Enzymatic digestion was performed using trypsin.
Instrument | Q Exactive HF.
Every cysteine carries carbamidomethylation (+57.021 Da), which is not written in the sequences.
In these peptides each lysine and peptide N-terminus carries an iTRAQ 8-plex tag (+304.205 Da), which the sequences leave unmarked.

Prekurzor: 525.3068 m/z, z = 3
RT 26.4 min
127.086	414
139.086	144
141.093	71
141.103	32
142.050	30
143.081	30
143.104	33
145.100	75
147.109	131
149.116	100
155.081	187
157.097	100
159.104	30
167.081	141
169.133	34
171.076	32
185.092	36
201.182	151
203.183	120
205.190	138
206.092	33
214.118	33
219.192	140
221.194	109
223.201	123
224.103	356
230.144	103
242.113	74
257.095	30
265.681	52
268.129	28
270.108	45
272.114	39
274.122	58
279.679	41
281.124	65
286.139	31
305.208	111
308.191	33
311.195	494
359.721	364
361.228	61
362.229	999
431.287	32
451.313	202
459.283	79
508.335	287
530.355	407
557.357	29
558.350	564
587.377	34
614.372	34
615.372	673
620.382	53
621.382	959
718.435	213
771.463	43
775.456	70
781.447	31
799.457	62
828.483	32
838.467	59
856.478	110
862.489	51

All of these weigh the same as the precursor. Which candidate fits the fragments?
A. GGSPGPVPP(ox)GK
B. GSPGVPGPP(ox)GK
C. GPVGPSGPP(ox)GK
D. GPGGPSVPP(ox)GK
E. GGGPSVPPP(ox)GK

C = GPVGPSGPP(ox)GK. The number of matched b and y ions is 8 for A, 10 for B, 14 for C, 9 for D and 8 for E.

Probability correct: 90%
Interpreted peaks: 127.086 is internal-GP-CO, 143.081 is internal-P(ox)G-CO, 155.081 is internal-GP, 157.097 is internal-VG, 167.081 is internal-PS-H2O, 171.076 is internal-P(ox)G, 185.092 is internal-PS, 224.103 is internal-GPS-H2O, 242.113 is internal-GPS, 268.129 is internal-GPP(ox), 305.208 is tag ion, 311.195 is y3++, 359.721 is y4++, 362.229 is b1+, 431.287 is a2+, 451.313 is y1+, 459.283 is b2+, 508.335 is y2+, 530.355 is a3+, 558.350 is b3+, 587.377 is a4+, 615.372 is b4+, 621.382 is y3+, 718.435 is y4+, 771.463 is a6+, 775.456 is y5+, 781.447 is b6-H2O+, 799.457 is b6+, 828.483 is a7+, 838.467 is b7-H2O+, 856.478 is b7+, 862.489 is y6+